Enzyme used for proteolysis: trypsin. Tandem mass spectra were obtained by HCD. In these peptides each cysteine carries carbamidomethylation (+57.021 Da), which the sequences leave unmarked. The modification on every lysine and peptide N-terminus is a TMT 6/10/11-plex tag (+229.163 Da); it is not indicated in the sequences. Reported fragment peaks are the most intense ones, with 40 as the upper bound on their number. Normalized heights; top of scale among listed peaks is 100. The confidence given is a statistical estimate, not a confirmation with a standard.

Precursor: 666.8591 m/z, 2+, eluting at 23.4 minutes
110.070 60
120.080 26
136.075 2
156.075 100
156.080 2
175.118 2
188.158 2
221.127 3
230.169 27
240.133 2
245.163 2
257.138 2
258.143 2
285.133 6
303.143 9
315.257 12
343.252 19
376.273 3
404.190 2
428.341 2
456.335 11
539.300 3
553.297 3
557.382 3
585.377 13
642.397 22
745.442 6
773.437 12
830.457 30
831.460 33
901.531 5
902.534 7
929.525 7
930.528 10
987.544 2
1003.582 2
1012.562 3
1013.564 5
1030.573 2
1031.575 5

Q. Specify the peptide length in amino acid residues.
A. 10 residues long.

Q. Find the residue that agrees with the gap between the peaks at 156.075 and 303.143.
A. The spacing comes out at 147.068. That corresponds to phenylalanine (F), residue mass 147.068.

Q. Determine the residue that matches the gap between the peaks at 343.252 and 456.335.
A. Difference 113.083, in line with leucine or isoleucine (L/I) (residue mass 113.084).

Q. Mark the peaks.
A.
mz,ion
156.075,y1
303.143,y2
404.190,y3
343.252,b1
456.335,b2
585.377,b3
642.397,b4
773.437,b5
830.457,b6
929.525,b7
1030.573,b8
285.133,y2-H2O
1012.562,b8-H2O
315.257,a1
428.341,a2
557.382,a3
745.442,a5
901.531,a7
240.133,internal-GVT-H2O
258.143,internal-GVT
110.070,immonium H
120.080,immonium F
230.169,cleaved tag

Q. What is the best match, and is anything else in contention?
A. ILEGMGVTFH, probability 99%

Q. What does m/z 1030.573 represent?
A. Peak m/z 1030.573 -> b8: the first 8 residues (ILEGMGVT), charge 1+.

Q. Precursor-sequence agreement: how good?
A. The error is -5.5 ppm, given a calculated m/z of 666.8628.

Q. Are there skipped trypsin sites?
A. None.

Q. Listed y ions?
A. y1, y2 and y3.